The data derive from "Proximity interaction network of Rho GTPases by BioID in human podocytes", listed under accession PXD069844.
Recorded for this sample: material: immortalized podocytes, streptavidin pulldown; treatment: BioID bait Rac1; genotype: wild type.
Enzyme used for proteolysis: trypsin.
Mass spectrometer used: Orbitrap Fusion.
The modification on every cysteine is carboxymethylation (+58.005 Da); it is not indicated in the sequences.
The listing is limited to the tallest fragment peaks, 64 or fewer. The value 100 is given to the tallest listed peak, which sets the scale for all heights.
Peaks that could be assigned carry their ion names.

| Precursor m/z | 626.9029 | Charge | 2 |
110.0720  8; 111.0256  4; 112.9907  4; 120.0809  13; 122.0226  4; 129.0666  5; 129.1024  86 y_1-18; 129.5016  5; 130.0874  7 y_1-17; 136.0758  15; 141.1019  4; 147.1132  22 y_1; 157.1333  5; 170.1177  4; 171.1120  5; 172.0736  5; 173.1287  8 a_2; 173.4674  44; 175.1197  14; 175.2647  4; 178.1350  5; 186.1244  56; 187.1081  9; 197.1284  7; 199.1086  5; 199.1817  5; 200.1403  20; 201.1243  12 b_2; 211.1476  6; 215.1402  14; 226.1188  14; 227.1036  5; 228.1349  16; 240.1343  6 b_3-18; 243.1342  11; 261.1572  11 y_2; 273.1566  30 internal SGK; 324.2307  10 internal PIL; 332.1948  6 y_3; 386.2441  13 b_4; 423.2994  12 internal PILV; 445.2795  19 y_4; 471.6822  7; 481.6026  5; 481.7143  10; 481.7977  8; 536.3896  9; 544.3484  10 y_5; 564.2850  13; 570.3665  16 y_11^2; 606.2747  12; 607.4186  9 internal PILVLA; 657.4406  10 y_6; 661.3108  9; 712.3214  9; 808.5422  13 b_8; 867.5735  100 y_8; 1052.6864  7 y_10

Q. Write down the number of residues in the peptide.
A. It has 12 residues.

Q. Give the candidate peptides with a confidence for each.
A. ISGKPILVLANK
Reliability: firm, 99%